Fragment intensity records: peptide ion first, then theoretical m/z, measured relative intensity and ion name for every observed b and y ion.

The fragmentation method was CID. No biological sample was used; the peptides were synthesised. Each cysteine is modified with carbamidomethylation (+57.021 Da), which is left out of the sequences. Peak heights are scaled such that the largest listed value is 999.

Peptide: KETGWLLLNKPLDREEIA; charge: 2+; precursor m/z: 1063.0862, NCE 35
416.2140 10 b4
528.2979 30 b9^2+
602.2933 50 b5
617.3253 529 y5
640.8717 10 b11^2+
697.4138 60 b12^2+
715.3774 120 b6
732.3522 80 y6
762.4432 10 y13^2+
828.4614 170 b7
832.9778 70 b14^2+
845.4363 40 y7
855.4828 30 y14^2+
883.9936 90 y15^2+
897.4991 180 b15^2+
934.5175 370 y16^2+
941.5455 250 b8
942.4891 999 y8
962.0204 579 b16^2+
999.0388 280 y17^2+
1018.5624 959 b17^2+
1055.5884 40 b9
1070.5841 180 y9
1183.6833 320 b10
1184.6270 599 y10
1280.7361 40 b11
1297.7111 440 y11
1393.8202 80 b12
1410.7952 330 y12
1508.8472 330 b13
1523.8792 180 y13
1709.9585 20 y14
1766.9800 30 y15
1868.0276 20 y16

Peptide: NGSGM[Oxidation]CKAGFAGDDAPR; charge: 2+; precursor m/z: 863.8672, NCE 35
272.1717 90 y2
343.2088 769 y3
440.1760 10 b9^2+
458.2358 639 y4
463.1606 20 b5
552.7753 10 y11^2+
573.2627 50 y5
623.1912 20 b6
630.2842 310 y6
632.7906 80 y12^2+
635.2530 20 b13^2+
701.3213 509 y7
706.3083 80 y13^2+
734.8190 240 y14^2+
751.2862 120 b7
776.8114 30 b16^2+
778.3350 310 y15^2+
806.8458 330 y16^2+
822.3233 430 b8
848.3897 180 y8
879.3447 30 b9
905.4112 999 y9
976.4483 939 y10
1026.4132 110 b10
1097.4503 110 b11
1104.5432 210 y11
1154.4717 30 b12
1264.5739 200 y12
1269.4987 450 b13
1384.5256 589 b14
1411.6093 20 y13
1455.5627 90 b15
1468.6307 20 y14

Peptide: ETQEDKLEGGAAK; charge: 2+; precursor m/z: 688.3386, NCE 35
218.1499 120 y2
231.0975 20 b2
289.1870 70 y3
323.1819 190 y7^2+
346.2085 100 y4
359.1561 50 b3
387.2294 60 y8^2+
403.2299 759 y5
444.7429 100 y9^2+
487.2273 70 b8^2+
488.1987 60 b4
509.2642 40 y10^2+
515.7380 20 b9^2+
532.2725 619 y6
544.2487 50 b10^2+
573.2935 450 y11^2+
579.7673 70 b11^2+
603.2256 120 b5
615.2858 80 b12^2+
623.8173 999 y12^2+
645.3566 749 y7
731.3206 70 b6
773.4516 699 y8
844.4047 140 b7
888.4785 659 y9
973.4473 290 b8
1017.5211 440 y10
1030.4688 30 b9
1087.4902 40 b10
1145.5797 110 y11
1158.5273 100 b11
1229.5645 240 b12
1246.6273 60 y12

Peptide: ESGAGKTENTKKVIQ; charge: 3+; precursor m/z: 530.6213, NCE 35
260.1605 125 y2
358.7369 62 y6^2+
415.7584 749 y7^2+
487.3239 749 y4
594.8510 125 y10^2+
615.4188 187 y5
616.3175 62 b12^2+
623.3617 749 y11^2+
658.8802 250 y12^2+
687.3910 937 y13^2+
716.4665 62 y6
722.3937 999 b14^2+
730.9070 187 y14^2+
760.3472 62 b8